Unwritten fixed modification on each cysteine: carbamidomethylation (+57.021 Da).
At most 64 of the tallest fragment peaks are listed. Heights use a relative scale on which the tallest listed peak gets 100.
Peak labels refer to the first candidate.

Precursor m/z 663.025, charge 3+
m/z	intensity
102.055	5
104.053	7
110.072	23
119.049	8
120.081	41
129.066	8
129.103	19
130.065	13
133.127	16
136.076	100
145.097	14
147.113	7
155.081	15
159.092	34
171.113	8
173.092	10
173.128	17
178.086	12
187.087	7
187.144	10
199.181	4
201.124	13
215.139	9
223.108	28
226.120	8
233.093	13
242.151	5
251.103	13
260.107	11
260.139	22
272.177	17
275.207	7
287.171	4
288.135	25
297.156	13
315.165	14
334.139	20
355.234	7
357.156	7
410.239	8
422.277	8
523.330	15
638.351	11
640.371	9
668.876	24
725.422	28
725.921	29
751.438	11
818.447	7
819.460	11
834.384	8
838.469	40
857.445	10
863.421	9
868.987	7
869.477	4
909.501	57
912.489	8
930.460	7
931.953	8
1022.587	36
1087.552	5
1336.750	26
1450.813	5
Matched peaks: y_1 +K at 147.113 | y_2 +K at 275.207 | y_3 +F at 422.277 | y_4 +T at 523.330 | y_5 +D at 638.351 | y_6 +L at 751.438 | y_7 +S at 838.469 | y_8 +A at 909.501 | y_9 +L at 1022.587 | y_12^2 +GSI at 640.371 | y_13 +G at 1336.750 | y_13^2 at 668.876 | y_14^2 +I at 725.422 | y_15^2 +W at 818.447 | y_16^2 +T at 868.987 | y_17^2 +S at 912.489 | b_2 +YS at 251.103 | y_1-H2O at 129.103 | b_2-H2O at 233.093 | b_3-H2O at 334.139 | b_8-H2O at 834.384 | a_2 at 223.108 | int. IG at 171.113 | int. SI-CO at 173.128 | int. SI at 201.124 | int. TW-CO at 260.139 | int. TW at 288.135 | int. IGGS at 315.165 | imm. F at 120.081 | imm. Y at 136.076 | imm. W at 159.092 | y_14^2+i at 725.921
Candidate sequences:
1) YSTWIGGSILASLDTFKK | firm
PTMs: none
Share of listed intensity explained: 70%
Cleavages seen: 15 of 17
Stretches of unproven order: G7-I9

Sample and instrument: Origin (species): Homo sapiens. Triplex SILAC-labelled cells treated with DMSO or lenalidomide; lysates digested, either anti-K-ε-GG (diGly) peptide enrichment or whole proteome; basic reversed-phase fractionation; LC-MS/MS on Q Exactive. Sample conditions: extract: diGly (K-epsilon-GG) ubiquitin remnant enrichment; method: triplex SILAC (light/medium/heavy), basic reversed-phase fractionation, Q Exactive; silac mix: light DMSO, medium lenalidomide 1 uM, heavy lenalidomide 10 uM; fraction: 4. The method of fragmentation was HCD.